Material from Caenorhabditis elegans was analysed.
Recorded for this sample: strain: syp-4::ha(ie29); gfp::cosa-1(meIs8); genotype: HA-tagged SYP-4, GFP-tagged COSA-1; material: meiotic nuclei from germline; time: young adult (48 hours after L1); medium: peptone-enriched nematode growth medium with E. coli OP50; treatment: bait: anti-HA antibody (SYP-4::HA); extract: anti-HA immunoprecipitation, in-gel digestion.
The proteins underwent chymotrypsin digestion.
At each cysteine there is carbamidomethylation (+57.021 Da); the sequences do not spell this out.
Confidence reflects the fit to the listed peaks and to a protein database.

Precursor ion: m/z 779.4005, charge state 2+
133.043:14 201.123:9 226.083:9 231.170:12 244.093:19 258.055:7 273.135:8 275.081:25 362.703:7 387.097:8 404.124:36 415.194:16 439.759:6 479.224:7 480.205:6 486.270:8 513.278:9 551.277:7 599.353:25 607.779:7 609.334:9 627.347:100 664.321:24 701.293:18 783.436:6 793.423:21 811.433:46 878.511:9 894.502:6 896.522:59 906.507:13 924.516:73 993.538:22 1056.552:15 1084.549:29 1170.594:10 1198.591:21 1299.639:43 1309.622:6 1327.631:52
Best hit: EERVLPSICNEVL
Assignment confidence: 99%
Also possible: none
Modifications: only the fixed ones; Elemental formula: C66H112N18O23S; Intensity explained: 87%; Cleavages seen: 8 of 12; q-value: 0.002; Protein match: Mitochondrial prohibitin complex protein 2 (phb-2, P50093); Residues: 128-140
What each peak is:
b(5) 627.347
b(8) 924.516
a(8) 896.522
b(11) 1327.631
b(7) 811.433
a(11) 1299.639
int(CNE) 404.124
b(9) 1084.549
a(5) 599.353
int(CN) 275.081
b(11)^2 664.321
b(10) 1198.591
b(7)-H2O 793.423
int(NE) 244.093
int(PSICNE) 701.293
b(3) 415.194
a(9) 1056.552
imm(C(cam)) 133.043
b(8)-H2O 906.507
y(2) 231.170
a(10) 1170.594
b(5)-H2O 609.334
int(NE-H2O) 226.083
int(SI) 201.123
b(6)^2 362.703
a(7) 783.436
b(11)-H2O 1309.622